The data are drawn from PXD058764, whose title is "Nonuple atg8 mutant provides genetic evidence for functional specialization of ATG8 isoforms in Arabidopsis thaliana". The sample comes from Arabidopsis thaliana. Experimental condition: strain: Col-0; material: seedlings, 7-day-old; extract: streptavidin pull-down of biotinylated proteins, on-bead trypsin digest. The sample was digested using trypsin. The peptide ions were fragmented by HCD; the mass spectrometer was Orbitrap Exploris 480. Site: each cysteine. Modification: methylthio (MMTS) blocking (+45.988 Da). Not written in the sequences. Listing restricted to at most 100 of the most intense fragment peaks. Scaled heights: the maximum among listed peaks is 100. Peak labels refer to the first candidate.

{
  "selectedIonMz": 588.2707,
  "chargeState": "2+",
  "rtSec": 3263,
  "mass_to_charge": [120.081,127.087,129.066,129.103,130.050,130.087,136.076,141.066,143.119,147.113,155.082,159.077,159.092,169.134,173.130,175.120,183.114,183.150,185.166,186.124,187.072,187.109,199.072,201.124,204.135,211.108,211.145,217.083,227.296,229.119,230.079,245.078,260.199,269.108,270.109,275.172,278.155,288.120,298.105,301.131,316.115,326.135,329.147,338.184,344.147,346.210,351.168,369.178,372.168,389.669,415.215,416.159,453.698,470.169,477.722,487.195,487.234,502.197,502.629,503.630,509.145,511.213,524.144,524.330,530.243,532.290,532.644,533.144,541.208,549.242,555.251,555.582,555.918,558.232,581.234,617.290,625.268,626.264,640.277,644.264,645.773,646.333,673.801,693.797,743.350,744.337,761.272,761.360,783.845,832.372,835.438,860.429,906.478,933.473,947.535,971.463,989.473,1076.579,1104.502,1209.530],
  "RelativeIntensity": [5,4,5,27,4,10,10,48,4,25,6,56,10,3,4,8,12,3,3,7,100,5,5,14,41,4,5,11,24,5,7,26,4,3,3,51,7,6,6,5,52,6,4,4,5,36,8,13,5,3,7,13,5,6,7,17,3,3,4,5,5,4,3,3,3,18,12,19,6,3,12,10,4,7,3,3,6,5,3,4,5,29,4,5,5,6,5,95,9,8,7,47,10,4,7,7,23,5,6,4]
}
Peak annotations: y1 147.11, y2 204.14, y3 275.17, y4 346.21, y5 532.29, y6 646.33, y7 761.36, y8 860.43, y9 989.47, y10 1104.50, b2 187.07, b3 316.12, y1-H2O 129.10, y1-NH3 130.09, y2-H2O 186.12, y2-NH3 187.11, y7-H2O 743.35, y7-NH3 744.34, y9-H2O 971.46, b3-H2O 298.11, a2 159.08, a3 288.12, internal AG 129.07, internal EV-CO 201.12, internal EV-H2O 211.11, internal DE-CO 217.08, internal EV 229.12, internal DN 230.08, internal DE 245.08, internal NW 301.13, internal DEV-H2O 326.14, internal VDN 329.15, internal DEV 344.15, internal NWA 372.17, internal DNW 416.16, internal DNWA 487.20, Imm-W 159.09
Rank 1: ADEVDNWAAGK
How sure: 99%
Alternative assignments: -
Modified residues: none
Molecular formula: C50H74N14O19
Monoisotopic mass: 1174.5255 Da
Error: +1.2 ppm
Measured neutral mass: 1174.527 Da